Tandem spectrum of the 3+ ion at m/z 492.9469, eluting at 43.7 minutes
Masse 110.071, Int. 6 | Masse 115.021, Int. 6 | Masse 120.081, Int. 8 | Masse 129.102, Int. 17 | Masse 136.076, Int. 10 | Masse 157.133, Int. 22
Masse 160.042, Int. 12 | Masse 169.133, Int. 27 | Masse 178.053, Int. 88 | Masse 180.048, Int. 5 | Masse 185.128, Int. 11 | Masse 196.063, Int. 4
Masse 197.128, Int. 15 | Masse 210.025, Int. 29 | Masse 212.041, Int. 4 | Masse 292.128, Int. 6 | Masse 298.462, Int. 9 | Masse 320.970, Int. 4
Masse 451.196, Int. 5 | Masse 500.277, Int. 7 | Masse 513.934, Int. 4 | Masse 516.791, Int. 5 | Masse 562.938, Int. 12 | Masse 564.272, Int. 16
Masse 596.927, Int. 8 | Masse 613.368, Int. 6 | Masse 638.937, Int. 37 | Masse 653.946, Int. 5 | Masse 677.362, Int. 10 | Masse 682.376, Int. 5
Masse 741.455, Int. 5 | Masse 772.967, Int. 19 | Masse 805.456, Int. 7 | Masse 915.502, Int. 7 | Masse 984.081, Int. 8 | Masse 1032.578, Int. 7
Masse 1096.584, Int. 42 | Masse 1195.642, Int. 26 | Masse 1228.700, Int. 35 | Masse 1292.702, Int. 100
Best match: LAPVYQKLLERM(ox)
Confidence: 99%
Chemical formula: C67H113N17O18S
Calculated mass: 1475.8170 Da
Precursor mass error: +1.3 ppm
Share of listed intensity explained: 49%
Bonds covered: 8 of 11
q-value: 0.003
Protein's organism: Homo sapiens
Observed mass: 1475.819 Da
Order not fixed by the main ion series: Y5-Q6, E10-M12
Fragment matches:
Masse 110.071, Int. 6 = ? | Masse 115.021, Int. 6 = ? | Masse 120.081, Int. 8 = ? | Masse 129.102, Int. 17 = ? | Masse 136.076, Int. 10 = imm. Y | Masse 157.133, Int. 22 = a2
Masse 160.042, Int. 12 = ? | Masse 169.133, Int. 27 = ? | Masse 178.053, Int. 88 = ? | Masse 180.048, Int. 5 = ? | Masse 185.128, Int. 11 = b2 | Masse 196.063, Int. 4 = ?
Masse 197.128, Int. 15 = ? | Masse 210.025, Int. 29 = ? | Masse 212.041, Int. 4 = ? | Masse 292.128, Int. 6 = ? | Masse 298.462, Int. 9 = ? | Masse 320.970, Int. 4 = ?
Masse 451.196, Int. 5 = y3 | Masse 500.277, Int. 7 = y4-CH4SO | Masse 513.934, Int. 4 = ? | Masse 516.791, Int. 5 = ? | Masse 562.938, Int. 12 = ? | Masse 564.272, Int. 16 = y4
Masse 596.927, Int. 8 = ? | Masse 613.368, Int. 6 = y5-CH4SO | Masse 638.937, Int. 37 = ? | Masse 653.946, Int. 5 = ? | Masse 677.362, Int. 10 = y5 | Masse 682.376, Int. 5 = y11(2+)
Masse 741.455, Int. 5 = y6-CH4SO | Masse 772.967, Int. 19 = ? | Masse 805.456, Int. 7 = y6 | Masse 915.502, Int. 7 = y7-H2O | Masse 984.081, Int. 8 = ? | Masse 1032.578, Int. 7 = y8-CH4SO
Masse 1096.584, Int. 42 = y8 | Masse 1195.642, Int. 26 = y9 | Masse 1228.700, Int. 35 = y10-CH4SO | Masse 1292.702, Int. 100 = y10

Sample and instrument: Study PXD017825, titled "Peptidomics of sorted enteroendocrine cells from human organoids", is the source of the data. Sample organism: Homo sapiens. Sample details: strain: hGLU-Venus ileal organoid line; material: FACS-sorted cells from ileal organoids; genotype: Venus knock-in at proglucagon locus; extract: peptide extract (acetonitrile precipitation, SPE, reduced and alkylated). These are peptides measured without any protease digest. For these measurements the instrument was Q Exactive.